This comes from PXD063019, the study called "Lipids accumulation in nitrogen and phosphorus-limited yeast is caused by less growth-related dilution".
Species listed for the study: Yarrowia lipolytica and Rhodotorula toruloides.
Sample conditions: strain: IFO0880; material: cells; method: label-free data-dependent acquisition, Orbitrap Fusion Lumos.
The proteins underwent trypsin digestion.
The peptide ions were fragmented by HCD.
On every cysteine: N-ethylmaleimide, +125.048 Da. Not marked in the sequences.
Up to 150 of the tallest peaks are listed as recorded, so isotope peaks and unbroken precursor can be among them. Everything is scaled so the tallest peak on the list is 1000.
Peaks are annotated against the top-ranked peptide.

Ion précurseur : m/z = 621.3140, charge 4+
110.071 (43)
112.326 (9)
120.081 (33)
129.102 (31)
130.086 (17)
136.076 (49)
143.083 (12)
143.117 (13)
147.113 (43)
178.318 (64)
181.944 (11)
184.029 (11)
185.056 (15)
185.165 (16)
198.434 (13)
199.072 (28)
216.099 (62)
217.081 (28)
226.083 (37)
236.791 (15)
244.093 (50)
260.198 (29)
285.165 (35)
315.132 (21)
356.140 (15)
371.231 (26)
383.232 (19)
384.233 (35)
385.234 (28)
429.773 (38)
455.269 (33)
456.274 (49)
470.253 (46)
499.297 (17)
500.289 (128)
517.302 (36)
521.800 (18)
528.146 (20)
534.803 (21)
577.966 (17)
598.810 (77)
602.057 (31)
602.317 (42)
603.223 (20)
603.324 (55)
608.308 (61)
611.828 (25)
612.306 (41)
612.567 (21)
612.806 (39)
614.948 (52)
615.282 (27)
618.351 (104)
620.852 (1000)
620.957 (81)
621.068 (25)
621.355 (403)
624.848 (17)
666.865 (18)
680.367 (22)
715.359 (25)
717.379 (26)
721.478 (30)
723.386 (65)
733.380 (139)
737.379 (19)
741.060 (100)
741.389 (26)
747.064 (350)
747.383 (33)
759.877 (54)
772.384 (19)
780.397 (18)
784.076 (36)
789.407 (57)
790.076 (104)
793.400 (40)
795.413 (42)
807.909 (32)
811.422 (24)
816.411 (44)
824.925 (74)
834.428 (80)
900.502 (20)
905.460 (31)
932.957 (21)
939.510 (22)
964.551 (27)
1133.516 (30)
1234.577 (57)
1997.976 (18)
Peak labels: y1 +K (147.113), y2 +L (260.198), y4 +EQ (517.302), y5 +T (618.351), y6 +D (733.380), y7 +T (834.428), y8 +A (905.460), y9 +C (1133.516), y10 +T (1234.577), y18+++ (723.386), y19+++ +A (747.064), y20+++ +E (790.076), b2 +NE (244.093), b3 +A (315.132), b9 (964.551), b11++ +HF (624.848), b13++ +TC (789.407), b14++ +A (824.925), b16++ +TD (932.957), y1-H2O (129.102), y1-NH3 (130.086), y3-NH3 (371.231), y4-H2O (499.297), y6-H2O (715.359), y7-H2O (816.411), b2-H2O (226.083), b12-NH3++ (666.865), b13-H2O++ (780.397), a2 (216.099), int. AA (143.083), int. TD-H2O (199.072), int. TD (217.081), immonium H (110.071), immonium F (120.081)
Putative peptide: NEAARPLIVHFTCATDTEQLK 99%
Modifications: only the fixed ones; Elemental formula: C108H172N30O35S; Theoretical neutral mass: 2481.2322 Da; Matched intensity: 35%; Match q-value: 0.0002; Precursor neutral mass: 2481.227 Da